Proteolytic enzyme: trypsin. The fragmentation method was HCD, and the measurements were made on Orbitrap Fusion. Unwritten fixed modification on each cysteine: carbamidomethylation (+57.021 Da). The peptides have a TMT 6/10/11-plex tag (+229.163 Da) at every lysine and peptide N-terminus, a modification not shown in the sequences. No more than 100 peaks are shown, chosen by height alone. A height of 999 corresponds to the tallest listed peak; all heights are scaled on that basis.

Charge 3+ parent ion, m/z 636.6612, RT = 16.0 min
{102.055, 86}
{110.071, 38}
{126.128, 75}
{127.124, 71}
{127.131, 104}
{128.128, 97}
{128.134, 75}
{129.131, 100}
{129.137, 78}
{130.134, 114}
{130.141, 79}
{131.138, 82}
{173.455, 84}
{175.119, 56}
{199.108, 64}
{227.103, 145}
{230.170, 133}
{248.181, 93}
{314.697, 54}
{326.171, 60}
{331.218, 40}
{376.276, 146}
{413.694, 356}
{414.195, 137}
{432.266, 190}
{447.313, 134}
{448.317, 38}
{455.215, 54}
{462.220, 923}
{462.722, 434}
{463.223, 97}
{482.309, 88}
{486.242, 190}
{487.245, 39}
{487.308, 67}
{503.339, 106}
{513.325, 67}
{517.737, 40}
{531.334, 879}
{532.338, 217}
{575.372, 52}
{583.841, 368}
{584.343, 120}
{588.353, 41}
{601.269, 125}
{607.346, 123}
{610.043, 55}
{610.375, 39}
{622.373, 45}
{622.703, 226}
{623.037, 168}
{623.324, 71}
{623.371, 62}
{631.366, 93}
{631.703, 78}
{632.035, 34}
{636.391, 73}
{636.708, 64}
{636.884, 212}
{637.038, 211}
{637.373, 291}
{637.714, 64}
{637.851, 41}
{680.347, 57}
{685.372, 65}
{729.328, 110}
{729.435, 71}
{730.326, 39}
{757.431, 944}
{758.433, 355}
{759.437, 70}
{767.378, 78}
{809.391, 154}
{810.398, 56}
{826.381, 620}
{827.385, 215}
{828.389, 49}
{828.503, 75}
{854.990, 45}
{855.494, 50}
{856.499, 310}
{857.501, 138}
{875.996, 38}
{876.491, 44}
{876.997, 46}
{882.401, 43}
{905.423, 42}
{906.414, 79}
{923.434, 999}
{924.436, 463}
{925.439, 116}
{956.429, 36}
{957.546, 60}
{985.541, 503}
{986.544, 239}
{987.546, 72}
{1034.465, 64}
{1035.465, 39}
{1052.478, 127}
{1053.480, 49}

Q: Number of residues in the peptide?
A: Number of residues: 15.

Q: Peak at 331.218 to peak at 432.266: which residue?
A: The residue mass of threonine (T) is 101.048, which matches the gap of 101.048.

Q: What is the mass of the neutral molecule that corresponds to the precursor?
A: 1906.962 Da; that is (m/z − 1.00728) times 3.

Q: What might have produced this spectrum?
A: TTVPEVEPPQDSHSR
Assignment confidence: near certain, 99%

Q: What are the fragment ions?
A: imm. E (102.055), imm. H (110.071), reporter (126.128), reporter (127.124), reporter (127.131), reporter (128.128), reporter (128.134), reporter (129.131), reporter (129.137), reporter (130.134), reporter (130.141), reporter (131.138), y1 (175.119), PE-CO internal (199.108), PE internal (227.103), whole tag (230.170), VPE internal (326.171), b1 (331.218), y7++ (413.694), y7++ isotope (414.195), b2 (432.266), PEVE internal (455.215), y8++ (462.220), y8++ isotope (462.722), y8++ 2nd isotope (463.223), y4 (486.242), y4 isotope (487.245), a3 (503.339), b3-H2O (513.325), y9-H2O++ (517.737), b3 (531.334), b3 isotope (532.338), y5 (601.269), y6 (729.328), a5 (729.435), y6 isotope (730.326), b5 (757.431), b5 isotope (758.433), b5 2nd isotope (759.437), y7 (826.381), y7 isotope (827.385), y7 2nd isotope (828.389), a6 (828.503), b6 (856.499), b6 isotope (857.501), y8-H2O (905.423), y8-NH3 (906.414), y8 (923.434), y8 isotope (924.436), y8 2nd isotope (925.439), a7 (957.546), b7 (985.541), b7 isotope (986.544), b7 2nd isotope (987.546), y9-H2O (1034.465), y9-H2O isotope (1035.465), y9 (1052.478), y9 isotope (1053.480)
Probably mixed in: ETYGEM[Oxidation]ADCCAK/3 at m/z 636.96, with y1 (376.276), y2 (447.313), y3 (607.346), b3 (623.324), b4 (680.347), y4 (767.378), b5 (809.391), y5 (882.401), b6 (956.429)